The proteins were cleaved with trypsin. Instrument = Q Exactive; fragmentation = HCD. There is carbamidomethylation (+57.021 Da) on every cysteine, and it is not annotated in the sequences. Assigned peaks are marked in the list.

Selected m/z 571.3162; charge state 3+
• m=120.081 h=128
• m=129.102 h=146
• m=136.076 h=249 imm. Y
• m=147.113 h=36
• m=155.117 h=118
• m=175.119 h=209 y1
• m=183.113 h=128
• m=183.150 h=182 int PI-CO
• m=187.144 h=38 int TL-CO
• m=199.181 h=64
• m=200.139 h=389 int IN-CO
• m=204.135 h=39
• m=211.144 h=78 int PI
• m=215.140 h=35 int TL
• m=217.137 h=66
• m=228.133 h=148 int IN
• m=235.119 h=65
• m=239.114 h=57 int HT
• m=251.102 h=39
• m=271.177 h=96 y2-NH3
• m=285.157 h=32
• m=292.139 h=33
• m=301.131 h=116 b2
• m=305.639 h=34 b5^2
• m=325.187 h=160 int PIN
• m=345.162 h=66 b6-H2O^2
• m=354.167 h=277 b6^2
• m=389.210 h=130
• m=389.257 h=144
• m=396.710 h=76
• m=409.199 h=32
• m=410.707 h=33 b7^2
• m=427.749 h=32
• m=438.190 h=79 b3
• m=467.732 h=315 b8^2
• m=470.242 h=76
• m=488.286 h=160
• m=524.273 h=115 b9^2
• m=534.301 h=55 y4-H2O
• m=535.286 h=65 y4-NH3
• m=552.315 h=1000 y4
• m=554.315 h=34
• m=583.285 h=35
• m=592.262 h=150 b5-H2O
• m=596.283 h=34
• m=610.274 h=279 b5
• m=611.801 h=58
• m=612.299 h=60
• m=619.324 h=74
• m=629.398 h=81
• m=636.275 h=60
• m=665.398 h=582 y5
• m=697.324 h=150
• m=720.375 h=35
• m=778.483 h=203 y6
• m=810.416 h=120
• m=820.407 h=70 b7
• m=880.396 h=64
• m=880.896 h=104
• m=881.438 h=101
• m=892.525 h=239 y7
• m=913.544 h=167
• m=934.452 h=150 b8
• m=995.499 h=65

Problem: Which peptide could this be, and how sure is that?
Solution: YHHTAPINLLYTLR, 0.99

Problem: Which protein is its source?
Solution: Alanine--glyoxylate aminotransferase (NEMVEDRAFT_v1g112567, A7SBV0), residues 259 to 272.

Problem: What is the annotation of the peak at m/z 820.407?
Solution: What appears at m/z 820.407 is b7, namely the first 7 residues (YHHTAPI), charge 1+.

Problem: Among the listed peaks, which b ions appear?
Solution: b2, b3, b5, b6, b7, b8 and b9.

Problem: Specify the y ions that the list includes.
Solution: y1, y4, y5, y6 and y7.